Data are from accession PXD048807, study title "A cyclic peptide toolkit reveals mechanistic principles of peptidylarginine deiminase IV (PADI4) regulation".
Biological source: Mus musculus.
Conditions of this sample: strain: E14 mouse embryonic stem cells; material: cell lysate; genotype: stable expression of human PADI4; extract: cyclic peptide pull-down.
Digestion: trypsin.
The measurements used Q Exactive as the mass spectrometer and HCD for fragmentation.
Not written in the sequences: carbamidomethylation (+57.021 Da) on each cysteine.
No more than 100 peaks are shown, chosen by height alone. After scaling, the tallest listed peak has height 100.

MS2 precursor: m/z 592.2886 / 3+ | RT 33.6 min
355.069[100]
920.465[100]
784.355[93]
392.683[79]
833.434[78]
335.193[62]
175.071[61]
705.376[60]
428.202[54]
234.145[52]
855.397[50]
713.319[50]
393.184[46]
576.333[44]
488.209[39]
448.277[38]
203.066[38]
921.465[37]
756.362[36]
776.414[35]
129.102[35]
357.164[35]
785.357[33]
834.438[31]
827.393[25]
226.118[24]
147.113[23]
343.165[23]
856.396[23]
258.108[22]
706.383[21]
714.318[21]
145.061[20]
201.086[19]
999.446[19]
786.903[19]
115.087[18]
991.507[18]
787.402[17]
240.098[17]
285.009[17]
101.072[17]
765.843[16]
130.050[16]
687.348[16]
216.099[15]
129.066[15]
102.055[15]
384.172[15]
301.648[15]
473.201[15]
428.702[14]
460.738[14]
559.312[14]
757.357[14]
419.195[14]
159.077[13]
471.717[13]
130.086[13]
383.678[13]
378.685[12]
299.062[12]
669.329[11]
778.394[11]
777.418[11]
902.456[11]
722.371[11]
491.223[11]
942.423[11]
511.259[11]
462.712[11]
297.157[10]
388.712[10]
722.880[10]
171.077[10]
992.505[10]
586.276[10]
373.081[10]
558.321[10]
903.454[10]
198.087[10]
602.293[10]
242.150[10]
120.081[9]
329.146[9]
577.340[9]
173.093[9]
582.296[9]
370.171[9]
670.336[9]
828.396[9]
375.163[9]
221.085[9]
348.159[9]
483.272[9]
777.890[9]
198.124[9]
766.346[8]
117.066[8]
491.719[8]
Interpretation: DSERPQAASGAEQLTSK [high]
Elemental formula: C71H119N23O30; Share of listed intensity explained: 81%; Backbone bonds with an ion: 14 of 16; Organism: Mus musculus; Observed mass: 1773.844 Da
Fragment annotation:
| m/z | ion |
|---|---|
| 147.113 | y1 |
| 234.145 | y2 |
| 335.193 | y3 |
| 448.277 | y4 |
| 576.333 | y5 |
| 705.376 | y6 |
| 776.414 | y7 |
| 388.712 | y7²⁺ |
| 833.434 | y8 |
| 920.465 | y9 |
| 460.738 | y9²⁺ |
| 991.507 | y10 |
| 722.371 | y14²⁺ |
| 786.903 | y15²⁺ |
| 203.066 | b2 |
| 488.209 | b4 |
| 713.319 | b6 |
| 357.164 | b6²⁺ |
| 784.355 | b7 |
| 392.683 | b7²⁺ |
| 855.397 | b8 |
| 428.202 | b8²⁺ |
| 942.423 | b9 |
| 471.717 | b9²⁺ |
| 999.446 | b10 |
| 129.102 | y1-H2O |
| 130.086 | y1-NH3 |
| 558.321 | y5-H2O |
| 559.312 | y5-NH3 |
| 902.456 | y9-H2O |
| 777.890 | y15-H2O²⁺ |
| 778.394 | y15-NH3²⁺ |
| 348.159 | b6-H2O²⁺ |
| 383.678 | b7-H2O²⁺ |
| 384.172 | b7-NH3²⁺ |
| 419.195 | b8-H2O²⁺ |
| 462.712 | b9-H2O²⁺ |
| 491.223 | b10-H2O²⁺ |
| 175.071 | a2 |
| 756.362 | a7 |
| 117.066 | int. SG-CO |
| 129.066 | int. GA |
| 145.061 | int. SG |
| 159.077 | int. AS |
| 173.093 | int. AE-CO |
| 198.087 | int. ASG-H2O |
| 198.124 | int. PQ-CO |
| 201.086 | int. AE |
| 216.099 | int. ASG |
| 226.118 | int. PQ |
| 240.098 | int. EQ-H2O |
| 242.150 | int. QL |
| 258.108 | int. EQ |
| 297.157 | int. PQA |
| 329.146 | int. AEQ |
| 511.259 | int. ERPQ |
| 101.072 | imm(Q) |
| 102.055 | imm(E) |
| 393.184 | b7²⁺ 13C |
| 428.702 | b8²⁺ 13C |
| 577.340 | y5 13C |
| 706.383 | y6 13C |
| 714.318 | b6 13C |
| 777.418 | y7 13C |
| 785.357 | b7 13C |
| 787.402 | y15²⁺ 13C |
| 834.438 | y8 13C |
| 856.396 | b8 13C |
| 903.454 | y9-H2O 13C |
| 921.465 | y9 13C |
| 992.505 | y10 13C |